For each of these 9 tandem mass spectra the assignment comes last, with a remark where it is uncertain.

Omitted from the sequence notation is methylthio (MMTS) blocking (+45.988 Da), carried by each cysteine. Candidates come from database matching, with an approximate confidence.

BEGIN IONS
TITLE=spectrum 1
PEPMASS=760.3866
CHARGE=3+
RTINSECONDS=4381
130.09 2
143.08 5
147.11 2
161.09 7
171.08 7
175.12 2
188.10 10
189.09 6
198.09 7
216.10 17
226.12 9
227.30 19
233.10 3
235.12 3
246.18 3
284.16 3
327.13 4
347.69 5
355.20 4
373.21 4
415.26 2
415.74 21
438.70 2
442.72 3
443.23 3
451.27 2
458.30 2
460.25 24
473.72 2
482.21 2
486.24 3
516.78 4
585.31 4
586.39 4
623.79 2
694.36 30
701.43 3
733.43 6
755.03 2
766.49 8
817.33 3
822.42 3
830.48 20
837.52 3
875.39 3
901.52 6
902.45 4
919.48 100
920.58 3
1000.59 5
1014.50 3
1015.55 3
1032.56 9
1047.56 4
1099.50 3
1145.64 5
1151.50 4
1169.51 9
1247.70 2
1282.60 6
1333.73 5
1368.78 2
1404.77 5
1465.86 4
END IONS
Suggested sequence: NTEGQTMLASTLIPQPHPTSR
Assignment confidence: 99%
Formula: C96H159N29O33S
What each peak is:
ion	m/z
internal-ST-CO	161.09
internal-ST-H2O	171.08
y1	175.12
a2	188.10
internal-ST	189.09
b2-H2O	198.09
b2	216.10
internal-PQ	226.12
internal-TM	233.10
internal-PH	235.12
b3-H2O	327.13
y6 2+	347.69
internal-LAST	373.21
internal-STLI	415.26
y4-NH3	443.23
y4	460.25
y9 2+	516.78
y6	694.36
y7	822.42
b8	875.39
y8-NH3	902.45
y8	919.48
y9	1032.56
y10	1145.64
y12	1333.73
y13	1404.77

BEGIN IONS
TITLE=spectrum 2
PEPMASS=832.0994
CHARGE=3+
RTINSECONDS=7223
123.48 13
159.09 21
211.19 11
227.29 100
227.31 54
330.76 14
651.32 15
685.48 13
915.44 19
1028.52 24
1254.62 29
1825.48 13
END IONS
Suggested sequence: VKDEAWWLVLGDTSTSELFAVK
Assignment confidence: 60%
What each peak is:
ion	m/z
imm(W)	159.09
b7	915.44
b8	1028.52
y12	1254.62

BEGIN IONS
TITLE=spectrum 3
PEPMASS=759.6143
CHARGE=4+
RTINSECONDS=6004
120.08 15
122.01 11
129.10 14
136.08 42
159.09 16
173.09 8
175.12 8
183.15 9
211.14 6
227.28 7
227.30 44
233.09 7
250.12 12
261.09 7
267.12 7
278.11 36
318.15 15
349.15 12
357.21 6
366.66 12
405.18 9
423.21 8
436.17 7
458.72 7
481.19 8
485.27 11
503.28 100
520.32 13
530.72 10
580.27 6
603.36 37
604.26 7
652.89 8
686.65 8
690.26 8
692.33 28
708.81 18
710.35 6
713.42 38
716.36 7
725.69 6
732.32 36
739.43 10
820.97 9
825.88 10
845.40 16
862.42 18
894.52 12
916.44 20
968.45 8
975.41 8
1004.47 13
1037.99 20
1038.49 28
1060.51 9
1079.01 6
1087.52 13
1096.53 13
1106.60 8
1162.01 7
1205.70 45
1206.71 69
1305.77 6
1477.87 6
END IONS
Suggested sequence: KGCTPAQLALAWVHHQGDDVCPIPGTTK
Assignment confidence: 90%
Formula: C131H207N37O38S4
What each peak is:
ion	m/z
y1-H2O	129.10
imm(W)	159.09
b5 2+	267.12
y7 2+	357.21
b7 2+	366.66
b8 2+	423.21
b4	436.17
b9 2+	458.72
y5-H2O	485.27
y5	503.28
b6	604.26
b19 3+	692.33
y7	713.42
b7	732.32
y15 2+	825.88
b8	845.40
y8	862.42
b9	916.44
y17 2+	968.45
b19 2+	1037.99
b19 2+ isotope	1038.49
y19 2+	1060.51
b20-NH3 2+	1079.01
b20 2+	1087.52
b21 2+	1162.01

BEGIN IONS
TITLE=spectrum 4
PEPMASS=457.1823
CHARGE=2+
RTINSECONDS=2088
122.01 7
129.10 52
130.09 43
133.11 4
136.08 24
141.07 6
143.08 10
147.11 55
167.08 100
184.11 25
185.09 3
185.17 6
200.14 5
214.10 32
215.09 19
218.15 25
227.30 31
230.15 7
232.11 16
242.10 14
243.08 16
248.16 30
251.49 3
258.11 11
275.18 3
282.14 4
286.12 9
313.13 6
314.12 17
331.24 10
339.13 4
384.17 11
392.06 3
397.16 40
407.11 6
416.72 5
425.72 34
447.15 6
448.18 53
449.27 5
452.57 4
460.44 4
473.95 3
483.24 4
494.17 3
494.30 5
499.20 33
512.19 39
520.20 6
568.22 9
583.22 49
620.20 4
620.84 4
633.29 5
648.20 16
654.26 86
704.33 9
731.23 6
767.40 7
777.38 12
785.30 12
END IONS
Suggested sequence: QMAADCTK
Assignment confidence: 99%
Formula: C34H60N10O13S3
What each peak is:
ion	m/z
y1-H2O	129.10
y1-NH3	130.09
internal-AA	143.08
y1	147.11
y2-H2O	230.15
a2	232.11
b2-H2O	242.10
b2-NH3	243.08
y2	248.16
internal-AAD	258.11
b3-H2O	313.13
b3-NH3	314.12
b4-H2O	384.17
y3	397.16
internal-AADC	407.11
p-H2O 2+	448.18
y4-H2O	494.17
b5-H2O	499.20
y4	512.19
y5	583.22
b6-H2O	648.20
y6	654.26
y7	785.30

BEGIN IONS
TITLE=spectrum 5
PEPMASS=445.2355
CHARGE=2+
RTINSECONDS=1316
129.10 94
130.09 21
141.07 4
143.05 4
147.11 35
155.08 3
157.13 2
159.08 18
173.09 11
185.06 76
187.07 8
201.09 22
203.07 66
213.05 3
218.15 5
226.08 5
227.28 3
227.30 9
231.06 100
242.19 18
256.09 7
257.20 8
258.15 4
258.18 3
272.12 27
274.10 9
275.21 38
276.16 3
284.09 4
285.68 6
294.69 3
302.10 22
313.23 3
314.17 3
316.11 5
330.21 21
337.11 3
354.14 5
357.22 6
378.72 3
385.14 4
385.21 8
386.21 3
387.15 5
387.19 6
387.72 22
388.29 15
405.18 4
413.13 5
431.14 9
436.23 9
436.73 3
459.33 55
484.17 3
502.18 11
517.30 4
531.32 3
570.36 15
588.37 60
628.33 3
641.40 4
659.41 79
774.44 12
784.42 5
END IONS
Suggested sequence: DDAEAKIK
Assignment confidence: 70%
Other possibilities: DDAEAIKK, probability 25%
What each peak is, assuming the first:
ion	m/z
y1-H2O	129.10
y1-NH3	130.09
y1	147.11
internal-DA-CO	159.08
internal-AE-CO	173.09
internal-DA	187.07
internal-AE	201.09
a2	203.07
b2-H2O	213.05
b2	231.06
y2-H2O	242.19
internal-AEA	272.12
a3	274.10
b3-H2O	284.09
y5-H2O 2+	285.68
y5 2+	294.69
b3	302.10
internal-AKI	313.23
internal-DAE	316.11
y6 2+	330.21
y7-H2O 2+	378.72
internal-DAEA	387.15
y7 2+	387.72
y3	388.29
b4-H2O	413.13
b4	431.14
p-H2O 2+	436.23
p-NH3 2+	436.73
y4	459.33
b5-H2O	484.17
b5	502.18
y5-H2O	570.36
y5	588.37
y6-H2O	641.40
y6	659.41
y7	774.44

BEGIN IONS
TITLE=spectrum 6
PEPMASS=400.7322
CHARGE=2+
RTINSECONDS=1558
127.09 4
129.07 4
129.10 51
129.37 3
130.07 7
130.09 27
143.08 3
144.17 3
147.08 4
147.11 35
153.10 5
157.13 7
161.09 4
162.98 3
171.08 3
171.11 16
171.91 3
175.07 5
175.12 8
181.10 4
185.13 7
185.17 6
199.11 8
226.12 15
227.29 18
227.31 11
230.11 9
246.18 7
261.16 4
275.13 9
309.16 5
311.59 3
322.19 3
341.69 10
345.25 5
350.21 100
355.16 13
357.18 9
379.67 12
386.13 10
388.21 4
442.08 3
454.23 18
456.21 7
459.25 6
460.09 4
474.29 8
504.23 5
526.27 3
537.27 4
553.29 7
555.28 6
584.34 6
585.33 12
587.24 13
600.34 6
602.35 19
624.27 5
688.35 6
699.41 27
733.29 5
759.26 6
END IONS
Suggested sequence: TPQEVVK
Assignment confidence: 90%
Formula: C35H61N9O12
What each peak is:
ion	m/z
y1-H2O	129.10
y1-NH3	130.09
y1	147.11
a2	171.11
b2-H2O	181.10
b2	199.11
internal-PQ	226.12
y2	246.18
y6-NH3 2+	341.69
y3	345.25
y6 2+	350.21
internal-PQE	355.16
internal-QEV	357.18
internal-PQEV	454.23
b4	456.21
y4	474.29
b5-H2O	537.27
b5	555.28
y5-H2O	584.34
y5-NH3	585.33
y5	602.35
y6	699.41

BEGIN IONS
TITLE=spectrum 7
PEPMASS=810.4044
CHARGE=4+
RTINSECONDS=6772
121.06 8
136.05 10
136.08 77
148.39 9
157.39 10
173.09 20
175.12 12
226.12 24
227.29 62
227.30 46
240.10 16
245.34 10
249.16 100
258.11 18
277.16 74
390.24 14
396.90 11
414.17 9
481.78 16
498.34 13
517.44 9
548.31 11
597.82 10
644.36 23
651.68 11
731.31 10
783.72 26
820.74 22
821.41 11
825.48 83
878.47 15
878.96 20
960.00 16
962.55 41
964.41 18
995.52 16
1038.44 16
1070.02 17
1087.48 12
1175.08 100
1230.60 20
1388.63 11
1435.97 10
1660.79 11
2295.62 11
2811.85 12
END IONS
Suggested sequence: YLIATAEQPLCAYHIDEWIHPTELPLR
Assignment confidence: 90%
Formula: C149H224N36O41S2
What each peak is:
ion	m/z
imm(Y)	136.08
internal-AT	173.09
y1	175.12
internal-QP	226.12
internal-EQ-H2O	240.10
a2	249.16
internal-EQ	258.11
b2	277.16
b3	390.24
y8 2+	481.78
y4	498.34
internal-PLCAYH	731.31
y19 3+	783.72
y7	825.48
y14 2+	878.47
y14 2+ isotope	878.96
y15 2+	960.00
y8	962.55
y16 2+	995.52
y17 2+	1070.02
y19 2+	1175.08
y20-NH3 2+	1230.60

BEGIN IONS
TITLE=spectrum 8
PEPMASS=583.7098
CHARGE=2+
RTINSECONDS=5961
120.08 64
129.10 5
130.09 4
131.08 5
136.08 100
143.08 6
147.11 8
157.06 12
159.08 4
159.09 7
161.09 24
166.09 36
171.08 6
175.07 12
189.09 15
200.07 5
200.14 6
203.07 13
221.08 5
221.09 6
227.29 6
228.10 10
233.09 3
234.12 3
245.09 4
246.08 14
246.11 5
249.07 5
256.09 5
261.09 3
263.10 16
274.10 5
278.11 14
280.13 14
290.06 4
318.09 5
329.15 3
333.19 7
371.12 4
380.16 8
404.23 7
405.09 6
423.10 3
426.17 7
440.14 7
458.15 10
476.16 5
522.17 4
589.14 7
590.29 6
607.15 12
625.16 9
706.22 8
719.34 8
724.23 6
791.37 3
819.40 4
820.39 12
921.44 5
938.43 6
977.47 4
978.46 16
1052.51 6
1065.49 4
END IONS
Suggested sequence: SDDGTCVYNF
Assignment confidence: 99%
Formula: C48H67N11O19S2
Source protein: Ribulose bisphosphate carboxylase/oxygenase activase, chloroplastic (RCA, P10896)
What each peak is:
ion	m/z
imm(F)	120.08
internal-GT-CO	131.08
imm(Y)	136.08
internal-GT	159.08
y1	166.09
a2	175.07
b2	203.07
internal-CV-CO	221.08
internal-CV	249.07
internal-DGT-H2O	256.09
y2-NH3	263.10
internal-DGT	274.10
internal-YN	278.11
y2	280.13
b3	318.09
internal-DGTC	423.10
y3-NH3	426.17
b5-H2O	458.15
b5	476.16
b6-H2O	607.15
b6	625.16
b7-H2O	706.22
b7	724.23

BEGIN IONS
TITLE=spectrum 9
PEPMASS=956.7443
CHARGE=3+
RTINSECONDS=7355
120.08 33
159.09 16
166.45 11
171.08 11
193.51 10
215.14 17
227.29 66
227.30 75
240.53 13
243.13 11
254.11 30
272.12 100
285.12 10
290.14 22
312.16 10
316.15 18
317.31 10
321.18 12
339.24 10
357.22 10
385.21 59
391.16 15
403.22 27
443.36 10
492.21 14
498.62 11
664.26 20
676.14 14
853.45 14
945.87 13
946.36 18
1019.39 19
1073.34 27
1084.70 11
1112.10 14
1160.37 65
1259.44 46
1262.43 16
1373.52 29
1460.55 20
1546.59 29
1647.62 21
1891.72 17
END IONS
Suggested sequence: STTLIESVFGGETSSIVSCMECGHSSK
Assignment confidence: 90%
Formula: C116H190N30O44S5
What each peak is:
ion	m/z
imm(F)	120.08
b2-H2O	171.08
internal-TL	215.14
internal-IE	243.13
b3-H2O	272.12
b3	290.14
internal-ESV	316.15
y3	321.18
b4-H2O	385.21
internal-FGGE	391.16
b4	403.22
y6	664.26
y18 2+	945.87
y19 2+	1019.39
y9	1073.34
y10	1160.37
y11	1259.44
y14	1546.59
y15	1647.62

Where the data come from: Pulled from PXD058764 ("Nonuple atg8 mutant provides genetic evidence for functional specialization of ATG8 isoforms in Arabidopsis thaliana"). Sample source (organism): Arabidopsis thaliana. Recorded for this sample: strain: Col-0; material: seedlings, 7-day-old; extract: streptavidin pull-down of biotinylated proteins, on-bead trypsin digest. Peptides were generated by digestion with trypsin. Data were collected with HCD fragmentation on Orbitrap Exploris 480.